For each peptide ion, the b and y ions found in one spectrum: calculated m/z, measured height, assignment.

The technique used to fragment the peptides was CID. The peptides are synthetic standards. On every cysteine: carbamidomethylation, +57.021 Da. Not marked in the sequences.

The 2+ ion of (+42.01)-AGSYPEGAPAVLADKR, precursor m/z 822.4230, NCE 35
258.108 4 b(3)
303.214 53 y(2)
418.241 13 y(3)
421.172 6 b(4)
435.264 3 y(8)^2+
470.782 2 y(9)^2+
489.278 9 y(4)
499.293 4 y(10)^2+
518.225 4 b(5)
563.814 3 y(11)^2+
602.362 20 y(5)
612.341 100 y(12)^2+
647.267 2 b(6)
693.872 20 y(13)^2+
701.430 9 y(6)
704.289 12 b(7)
735.367 6 b(15)^2+
737.388 7 y(14)^2+
765.899 9 y(15)^2+
772.468 5 y(7)
775.326 19 b(8)
869.520 83 y(8)
872.378 3 b(9)
940.557 6 y(9)
943.416 5 b(10)
997.579 24 y(10)
1042.484 6 b(11)
1126.621 6 y(11)
1155.568 3 b(12)
1223.674 78 y(12)
1226.605 3 b(13)
1386.738 2 y(13)

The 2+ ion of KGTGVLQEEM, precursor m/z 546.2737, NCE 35
186.124 1 b(2)
279.101 13 y(2)
287.171 6 b(3)
342.706 3 b(7)^2+
344.193 1 b(4)
407.227 12 b(8)^2+
408.144 21 y(3)
443.261 56 b(5)
471.748 71 b(9)^2+
536.202 24 y(4)
556.345 38 b(6)
649.286 46 y(5)
684.404 68 b(7)
748.355 3 y(6)
805.376 3 y(7)
813.446 78 b(8)
906.424 3 y(8)
942.489 100 b(9)
963.445 3 y(9)

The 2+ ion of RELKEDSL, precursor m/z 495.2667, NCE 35
219.134 26 y(2)
286.151 14 b(2)
328.690 9 b(5)^2+
386.203 100 b(6)^2+
399.235 63 b(3)
417.216 6 y(7)^2+
429.719 49 b(7)^2+
463.203 29 y(4)
527.330 51 b(4)
591.298 9 y(5)
656.373 37 b(5)
704.383 9 y(6)
771.400 57 b(6)
858.432 3 b(7)

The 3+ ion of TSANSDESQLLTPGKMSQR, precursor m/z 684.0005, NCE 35
260.124 2 b(3)
374.167 4 b(4)
390.210 1 y(3)
402.213 15 y(7)^2+
452.737 18 y(8)^2+
461.199 2 b(5)
509.279 5 y(9)^2+
521.250 3 y(4)
565.821 4 y(10)^2+
576.226 2 b(6)
629.850 6 y(11)^2+
649.345 7 y(5)
673.366 15 y(12)^2+
706.366 2 y(6)
737.888 16 y(13)^2+
765.376 1 b(15)^2+
792.301 1 b(8)
795.401 30 y(14)^2+
803.419 7 y(7)
830.896 4 b(16)^2+
838.917 52 y(15)^2+
874.412 2 b(17)^2+
895.939 73 y(16)^2+
904.467 6 y(8)
920.359 1 b(9)
931.457 100 y(17)^2+
938.441 1 b(18)^2+
974.973 5 y(18)^2+
1017.551 1 y(9)
1130.635 2 y(10)
1146.527 4 b(11)
1247.575 1 b(12)

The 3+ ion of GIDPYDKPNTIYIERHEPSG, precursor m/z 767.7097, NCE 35
260.124 13 y(3)
286.140 3 b(3)
544.262 10 y(9)^2+
551.264 3 b(10)^2+
600.804 6 y(10)^2+
651.328 3 y(11)^2+
661.283 16 b(6)
682.327 10 y(6)
689.338 3 b(12)^2+
756.876 10 y(13)^2+
811.369 16 y(7)
820.923 81 y(14)^2+
888.452 6 b(15)^2+
924.453 13 y(8)
956.981 23 b(16)^2+
959.968 13 y(16)^2+
1000.473 6 b(9)
1008.495 94 y(17)^2+
1021.503 100 b(17)^2+
1066.008 16 y(18)^2+
1087.517 26 y(9)
1101.521 3 b(10)
1214.605 3 b(11)

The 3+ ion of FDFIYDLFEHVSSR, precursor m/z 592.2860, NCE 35
263.103 11 b(2)
410.171 12 b(3)
431.214 6 y(7)^2+
487.756 5 y(8)^2+
523.255 9 b(4)
545.270 12 y(9)^2+
626.801 90 y(10)^2+
683.344 35 y(11)^2+
686.318 2 b(5)
756.878 100 y(12)^2+
814.391 15 y(13)^2+